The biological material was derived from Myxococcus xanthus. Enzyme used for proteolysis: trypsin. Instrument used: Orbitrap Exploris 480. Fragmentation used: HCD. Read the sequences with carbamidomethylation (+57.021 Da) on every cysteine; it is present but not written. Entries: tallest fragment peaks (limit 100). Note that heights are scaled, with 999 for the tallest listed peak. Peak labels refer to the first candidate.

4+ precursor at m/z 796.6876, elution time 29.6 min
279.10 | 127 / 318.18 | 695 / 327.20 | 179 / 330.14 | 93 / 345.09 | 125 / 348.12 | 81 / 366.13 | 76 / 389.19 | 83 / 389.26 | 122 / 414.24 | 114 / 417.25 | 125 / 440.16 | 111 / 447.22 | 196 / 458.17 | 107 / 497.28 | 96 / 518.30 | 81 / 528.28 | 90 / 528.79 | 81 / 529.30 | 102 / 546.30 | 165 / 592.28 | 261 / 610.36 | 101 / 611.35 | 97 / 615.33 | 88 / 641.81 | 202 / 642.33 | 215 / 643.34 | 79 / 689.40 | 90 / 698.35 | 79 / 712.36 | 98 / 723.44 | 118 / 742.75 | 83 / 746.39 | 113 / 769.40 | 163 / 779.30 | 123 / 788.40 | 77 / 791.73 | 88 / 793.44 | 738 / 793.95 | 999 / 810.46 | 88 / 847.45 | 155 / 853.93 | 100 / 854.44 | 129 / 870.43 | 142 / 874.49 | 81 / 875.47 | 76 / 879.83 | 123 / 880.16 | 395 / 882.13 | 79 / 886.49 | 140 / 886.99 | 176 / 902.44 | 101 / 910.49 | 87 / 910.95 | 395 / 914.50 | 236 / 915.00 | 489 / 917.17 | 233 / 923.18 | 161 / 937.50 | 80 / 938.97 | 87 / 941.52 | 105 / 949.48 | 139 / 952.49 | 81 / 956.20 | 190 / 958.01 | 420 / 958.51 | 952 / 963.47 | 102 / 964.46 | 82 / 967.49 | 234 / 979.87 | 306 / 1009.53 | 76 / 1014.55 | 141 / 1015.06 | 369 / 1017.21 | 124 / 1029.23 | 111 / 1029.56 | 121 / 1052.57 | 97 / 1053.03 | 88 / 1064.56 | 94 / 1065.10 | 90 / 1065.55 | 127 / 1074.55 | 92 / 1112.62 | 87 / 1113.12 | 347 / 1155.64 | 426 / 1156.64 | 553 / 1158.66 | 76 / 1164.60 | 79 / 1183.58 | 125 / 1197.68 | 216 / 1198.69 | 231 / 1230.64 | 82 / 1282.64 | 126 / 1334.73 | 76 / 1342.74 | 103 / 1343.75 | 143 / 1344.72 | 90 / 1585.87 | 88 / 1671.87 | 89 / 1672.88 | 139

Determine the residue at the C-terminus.
Lysine (K).

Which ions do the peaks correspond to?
{"y7": 689.40, "y12": 1198.69, "y15+++": 497.28, "y16++": 793.95, "y18++": 886.49, "y19++": 915.00, "y20++": 958.51, "y21++": 1015.06, "y23++": 1113.12, "y24++": 1156.64, "y27+++": 880.16, "y28+++": 923.18, "y29+++": 956.20, "y30+++": 979.87, "b3": 318.18, "b4": 417.25, "b5": 546.30, "b6": 643.34, "b10++": 528.79, "b11": 1155.64, "b5-H2O": 528.28, "b9-H2O": 941.52, "a4": 389.26, "internal PTK": 327.20, "internal SGGQ": 330.14, "internal PGPH": 389.19, "internal PTKS": 414.24, "internal PTKSPV": 610.36, "b10++ isotope": 529.30, "y18++ isotope": 886.99}

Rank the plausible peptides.
VFAVEPTKSPVISGGQPGPHPIQ[+0.9840]GIGAGFIPK
Probability correct: 85%
Other possibilities: none in contention

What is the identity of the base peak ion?
That's y16++ at m/z 793.95, in other words the last 16 residues (PGPHPIQGIGAGFIPK), charge 2+.